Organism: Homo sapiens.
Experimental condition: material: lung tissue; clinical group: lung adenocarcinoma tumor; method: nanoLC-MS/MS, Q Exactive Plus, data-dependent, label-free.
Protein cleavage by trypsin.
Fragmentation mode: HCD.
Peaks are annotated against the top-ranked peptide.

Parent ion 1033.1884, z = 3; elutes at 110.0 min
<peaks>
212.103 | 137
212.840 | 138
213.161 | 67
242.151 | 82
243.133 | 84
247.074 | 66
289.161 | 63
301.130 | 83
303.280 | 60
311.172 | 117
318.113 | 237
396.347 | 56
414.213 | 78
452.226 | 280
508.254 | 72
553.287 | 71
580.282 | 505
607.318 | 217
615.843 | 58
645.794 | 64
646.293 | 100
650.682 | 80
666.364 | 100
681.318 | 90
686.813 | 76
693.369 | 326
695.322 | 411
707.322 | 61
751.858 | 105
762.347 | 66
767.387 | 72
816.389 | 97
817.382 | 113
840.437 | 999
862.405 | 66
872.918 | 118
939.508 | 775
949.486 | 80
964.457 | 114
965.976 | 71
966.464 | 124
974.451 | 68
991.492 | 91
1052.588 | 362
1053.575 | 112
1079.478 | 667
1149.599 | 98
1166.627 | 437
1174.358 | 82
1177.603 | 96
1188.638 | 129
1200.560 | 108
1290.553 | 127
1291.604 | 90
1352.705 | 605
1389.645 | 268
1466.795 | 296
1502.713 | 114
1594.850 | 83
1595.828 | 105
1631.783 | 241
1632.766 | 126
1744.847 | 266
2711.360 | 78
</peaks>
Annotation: y6 at 840.437 | y7 at 939.508 | b10 at 1079.478 | y10 at 1352.705 | y4 at 580.282 | y9 at 1166.627 | b13++ at 695.322 | y8 at 1052.588 | y5 at 693.369 | y3 at 452.226 | b13 at 1389.645 | b16 at 1744.847 | b15 at 1631.783 | b6 at 607.318 | internal-PN at 212.103 | b12 at 1290.553 | b16++ at 872.918 | internal-PNV at 311.172 | b14 at 1502.713 | b9 at 964.457 | b14++ at 751.858 | b12++ isotope at 646.293 | y9-NH3 at 1149.599 | b15++ at 816.389 | internal-LE at 243.133 | y12 at 1594.850 | internal-WN at 301.130 | internal-IQ at 242.151 | internal-IWN at 414.213 | b13-NH3++ at 686.813 | b5 at 508.254 | b17++ at 965.976 | internal-LV at 213.161 | b12++ at 645.794 | y2 at 289.161
Candidate sequences:
- DAAHLVNQDDPNVLEIWNLVFIQYNR selected as M+1 (strong, 90%)
Formula: C140H210N38O42
Calculated mass: 3095.5465 Da
Cleavages seen: 17 of 25
Source protein: Alanine--tRNA ligase, cytoplasmic (AARS1, P49588)
Residues: 199-224
Species: Homo sapiens